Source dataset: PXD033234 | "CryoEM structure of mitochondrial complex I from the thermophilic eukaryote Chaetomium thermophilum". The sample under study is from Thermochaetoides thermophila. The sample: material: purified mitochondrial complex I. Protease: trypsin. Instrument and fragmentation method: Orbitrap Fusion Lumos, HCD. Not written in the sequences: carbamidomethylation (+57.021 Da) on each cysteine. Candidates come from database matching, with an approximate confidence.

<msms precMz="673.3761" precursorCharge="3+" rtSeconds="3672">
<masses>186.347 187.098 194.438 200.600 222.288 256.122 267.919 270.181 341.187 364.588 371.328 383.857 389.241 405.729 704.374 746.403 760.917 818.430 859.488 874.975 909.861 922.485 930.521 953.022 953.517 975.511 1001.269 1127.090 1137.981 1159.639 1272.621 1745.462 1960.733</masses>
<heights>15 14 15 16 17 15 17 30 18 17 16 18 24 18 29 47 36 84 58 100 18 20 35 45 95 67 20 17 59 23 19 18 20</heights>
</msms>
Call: LGVLDLLDNLALTQQLEK with a sodium ion in place of a proton (+21.982 Da); the site is not settled [fairly high]
Protein: Glycerophosphocholine acyltransferase 1 (CTHT_0066320, G0SGH2)
Labelled peaks: b3+ (270.181), y3+ (389.241), y12++ (704.374), y6+ (746.403), y13++ (760.917), y14++ (818.430), y7+ (859.488), y15++ (874.975), y8+ (930.521), y17++ (953.022), y17++ 13C (953.517), b9+ (975.511), b11+ (1159.639)